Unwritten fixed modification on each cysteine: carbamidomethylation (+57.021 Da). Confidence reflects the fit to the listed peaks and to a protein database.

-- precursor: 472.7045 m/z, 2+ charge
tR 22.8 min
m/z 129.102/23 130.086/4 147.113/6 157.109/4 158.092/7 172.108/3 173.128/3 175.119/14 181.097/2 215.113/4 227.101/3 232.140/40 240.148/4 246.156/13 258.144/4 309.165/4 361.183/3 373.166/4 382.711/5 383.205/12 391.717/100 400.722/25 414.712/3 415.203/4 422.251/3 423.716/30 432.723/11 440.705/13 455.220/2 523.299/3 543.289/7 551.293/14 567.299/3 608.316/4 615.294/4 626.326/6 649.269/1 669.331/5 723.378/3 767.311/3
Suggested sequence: RM(+15.99)S(+79.97)LEGR
How sure: 99%
Molecular formula: C33H62N13O15PS
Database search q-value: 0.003
Protein: Caspase-8 (Casp8, O89110)
Neutral mass: 943.394 Da
Residues whose order the peaks leave open: R1-L4
Interpreted peaks:
ion	m/z
y1-18	157.109
y1-17	158.092
y1	175.119
y2-17	215.113
y2	232.140
y3	361.183
b3-98	373.166
p-98(2+)	423.716
p-64(2+)	440.705
y5-98	543.289
b5-98	615.294
b5-64	649.269

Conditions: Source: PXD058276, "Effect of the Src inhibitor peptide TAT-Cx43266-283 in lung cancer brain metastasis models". Organism(s): Mus musculus. Recorded for this sample: extract: phosphopeptides (titanium dioxide enrichment). Proteins were cut into peptides with trypsin. Measured on Q Exactive.